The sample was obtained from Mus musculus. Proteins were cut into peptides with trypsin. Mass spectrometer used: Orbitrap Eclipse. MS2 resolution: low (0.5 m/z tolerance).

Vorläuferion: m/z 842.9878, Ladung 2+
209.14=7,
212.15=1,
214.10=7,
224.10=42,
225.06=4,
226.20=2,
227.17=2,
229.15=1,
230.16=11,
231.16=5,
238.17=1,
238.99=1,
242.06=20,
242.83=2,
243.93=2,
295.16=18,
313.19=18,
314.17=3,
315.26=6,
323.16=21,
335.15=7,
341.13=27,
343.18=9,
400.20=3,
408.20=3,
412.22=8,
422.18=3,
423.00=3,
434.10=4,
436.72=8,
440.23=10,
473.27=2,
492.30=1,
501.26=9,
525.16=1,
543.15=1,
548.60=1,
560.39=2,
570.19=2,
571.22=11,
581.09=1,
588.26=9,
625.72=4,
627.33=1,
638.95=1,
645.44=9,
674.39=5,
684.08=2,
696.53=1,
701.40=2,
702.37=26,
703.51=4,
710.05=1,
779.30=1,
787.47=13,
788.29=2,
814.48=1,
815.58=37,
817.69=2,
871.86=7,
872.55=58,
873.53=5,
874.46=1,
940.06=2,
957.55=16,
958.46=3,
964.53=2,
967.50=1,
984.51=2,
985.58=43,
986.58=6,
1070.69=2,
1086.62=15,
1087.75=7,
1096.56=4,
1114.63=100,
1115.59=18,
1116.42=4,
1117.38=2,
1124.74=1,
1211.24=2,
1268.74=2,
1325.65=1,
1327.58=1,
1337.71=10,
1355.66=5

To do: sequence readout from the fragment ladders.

Taking the precursor at m/z 842.9878 with its charge of 2+, we get a neutral mass of 1683.961 Da.

b series, N-terminal residue first, counted from a proton (1.007):
b1 343.18: +342.17 = L/I with the terminal +229.16
b2 400.20: +57.02 = G
b3 501.26: +101.06 = T
b4 588.26: +87.00 = S
b5 645.44: +57.18 = G
b6 702.37: +56.93 = G
b7 815.58: +113.21 = L/I
b8 872.55: +56.97 = G
b9 985.58: +113.03 = L/I
b10 1114.63: +129.05 = E
b? 1355.66: +241.03 = maybe L/I + Q; order not shown
End of the b ladder to MH+ - H2O: 311.30 = residues left unassigned

Result: [TMT6plex]-LGTSGGLGLE[gap 241.03][gap 311.30], incomplete where a mass is shown. L stands for leucine or isoleucine, which have the same mass.

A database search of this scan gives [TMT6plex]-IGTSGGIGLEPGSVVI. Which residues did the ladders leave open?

- PGS: calculated 241.106, observed 241.03
- VVI: calculated 311.221, observed 311.30
Peptide mass: 1683.961 Da (calculated).

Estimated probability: 99%
Labelled peaks: 214.10 [y2-NH3] | 313.19 [y3-NH3] | 315.26 [a1] | 343.18 [b1] | 400.20 [b2] | 501.26 [b3] | 570.19 [b4-H2O] | 571.22 [y6] | 588.26 [b4] | 645.44 [b5] | 674.39 [a6] | 702.37 [b6] | 703.51 [b6 iso1] | 787.47 [a7] | 815.58 [b7] | 872.55 [b8] | 873.53 [b8 iso1] | 957.55 [a9] | 985.58 [b9] | 986.58 [b9 iso1] | 1086.62 [a10] | 1096.56 [b10-H2O] | 1114.63 [b10] | 1115.59 [b10 iso1] | 1337.71 [b13-H2O] | 1355.66 [b13]